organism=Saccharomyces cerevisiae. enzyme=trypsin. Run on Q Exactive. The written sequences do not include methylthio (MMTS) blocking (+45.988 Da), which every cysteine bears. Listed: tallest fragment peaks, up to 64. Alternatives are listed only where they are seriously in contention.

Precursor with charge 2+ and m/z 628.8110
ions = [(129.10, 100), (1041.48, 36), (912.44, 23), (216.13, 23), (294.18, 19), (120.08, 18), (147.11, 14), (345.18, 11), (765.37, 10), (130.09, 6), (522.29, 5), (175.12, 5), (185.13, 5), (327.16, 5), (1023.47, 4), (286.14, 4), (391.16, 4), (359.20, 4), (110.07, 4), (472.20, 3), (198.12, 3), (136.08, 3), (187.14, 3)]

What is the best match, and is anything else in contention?
SKEFNEEVFK
Posterior probability: 0.99

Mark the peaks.
147.11 (y1); 294.18 (y2); 522.29 (y4); 765.37 (y6); 912.44 (y7); 1041.48 (y8); 216.13 (b2); 345.18 (b3); 129.10 (y1-H2O); 130.09 (y1-NH3); 1023.47 (y8-H2O); 198.12 (b2-H2O); 327.16 (b3-H2O); 391.16 (EFN internal); 472.20 (NEEV internal); 120.08 (Imm-F)